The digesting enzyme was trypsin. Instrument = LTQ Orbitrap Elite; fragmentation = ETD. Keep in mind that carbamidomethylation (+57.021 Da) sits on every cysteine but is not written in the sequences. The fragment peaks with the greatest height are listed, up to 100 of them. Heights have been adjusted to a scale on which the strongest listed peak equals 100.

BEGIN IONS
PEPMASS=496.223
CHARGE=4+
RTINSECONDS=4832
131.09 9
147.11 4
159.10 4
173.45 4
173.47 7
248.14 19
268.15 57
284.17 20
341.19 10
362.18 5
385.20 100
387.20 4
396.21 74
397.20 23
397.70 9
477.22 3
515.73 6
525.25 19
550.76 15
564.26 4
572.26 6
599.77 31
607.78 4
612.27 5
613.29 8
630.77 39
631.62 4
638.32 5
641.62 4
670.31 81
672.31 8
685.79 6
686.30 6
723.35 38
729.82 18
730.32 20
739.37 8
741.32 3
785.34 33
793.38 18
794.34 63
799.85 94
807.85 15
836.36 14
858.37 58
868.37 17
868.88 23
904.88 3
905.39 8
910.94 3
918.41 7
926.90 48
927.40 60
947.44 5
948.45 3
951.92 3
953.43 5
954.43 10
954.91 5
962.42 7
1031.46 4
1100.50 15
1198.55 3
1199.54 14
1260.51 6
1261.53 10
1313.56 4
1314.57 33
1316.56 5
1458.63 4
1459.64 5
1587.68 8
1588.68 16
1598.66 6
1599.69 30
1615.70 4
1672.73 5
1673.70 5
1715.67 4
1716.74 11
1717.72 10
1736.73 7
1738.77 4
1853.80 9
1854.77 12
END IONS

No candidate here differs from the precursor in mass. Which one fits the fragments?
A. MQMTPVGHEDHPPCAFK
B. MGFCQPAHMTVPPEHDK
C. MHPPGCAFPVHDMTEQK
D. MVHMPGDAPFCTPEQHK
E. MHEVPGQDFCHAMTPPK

D fits best. A count of matched c and z ions gives 3 for A, 3 for B, 3 for C, 30 for D and 3 for E.

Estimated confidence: high
Peaks accounted for:
- 147.11: y1
- 284.17: y2
- 739.37: y6
- 131.09: z1
- 268.15: z2
- 396.21: z3
- 525.25: z4
- 723.35: z6
- 362.18: z6++
- 515.73: z8++
- 1198.55: z10
- 599.77: z10++
- 1313.56: z11
- 685.79: z12++
- 799.85: z14++
- 868.37: z15++
- 612.27: z16+++
- 248.14: c2
- 385.20: c3
- 613.29: c5
- 670.31: c6
- 785.34: c7
- 953.43: c9
- 477.22: c9++
- 1100.50: c10
- 550.76: c10++
- 630.77: c11++
- 1458.63: c13
- 729.82: c13++
- 1587.68: c14
- 794.34: c14++
- 858.37: c15++
- 926.90: c16++
- 1031.46: z8+H
- 1314.57: z11+H
- 1599.69: z14+H
- 686.30: z12++ 13C
- 730.32: c13++ 13C
- 927.40: c16++ 13C
- 1459.64: c13 13C
- 1588.68: c14 13C